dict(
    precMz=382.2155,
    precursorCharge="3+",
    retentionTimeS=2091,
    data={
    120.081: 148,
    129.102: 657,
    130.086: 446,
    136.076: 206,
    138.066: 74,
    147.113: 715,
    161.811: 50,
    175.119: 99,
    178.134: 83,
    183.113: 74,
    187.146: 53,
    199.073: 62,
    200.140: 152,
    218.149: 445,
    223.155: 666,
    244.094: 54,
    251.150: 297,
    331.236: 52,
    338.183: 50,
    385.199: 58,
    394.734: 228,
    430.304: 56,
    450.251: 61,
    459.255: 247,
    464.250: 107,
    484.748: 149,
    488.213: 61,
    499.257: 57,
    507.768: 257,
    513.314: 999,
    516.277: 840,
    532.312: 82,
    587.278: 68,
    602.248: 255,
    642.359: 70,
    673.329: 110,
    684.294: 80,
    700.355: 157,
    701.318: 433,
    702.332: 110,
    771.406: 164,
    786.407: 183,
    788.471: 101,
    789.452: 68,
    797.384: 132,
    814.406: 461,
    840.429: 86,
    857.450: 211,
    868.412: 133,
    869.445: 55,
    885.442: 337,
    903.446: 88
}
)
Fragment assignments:
y_1 +K 147.11
y_2 +A 218.15
y_3 +L 331.24
y_4 +V 430.30
y_7 +SRD 788.47
y_7²⁺ 394.73
y_8²⁺ +E 459.26
y_9²⁺ +N 516.28
b_7 814.41
b_8²⁺ +L 464.25
y_1-H2O 129.10
y_1-NH3 130.09
y_8-H2O²⁺ 450.25
y_9-NH3²⁺ 507.77
b_7-NH3 797.38
a_2 200.14
a_7 786.41
internal-ESRD 488.21
Leading candidate: INESRDVLAK
How sure: almost certain
Modifications: none; Elemental formula: C48H85N15O17; Monoisotopic mass: 1143.6248 Da; Error: -0.1 ppm; Explained intensity: 48%; Bonds covered: 7 of 9; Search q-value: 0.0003; Protein match: Coagulation factor XIII A chain (F13a1, Q8BH61); Position in protein: 613-622; Residues the ladder does not order: S4-D6

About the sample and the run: Sample from Mus musculus. Digest: trypsin. Recorded with HCD fragmentation (instrument: Orbitrap Exploris 480).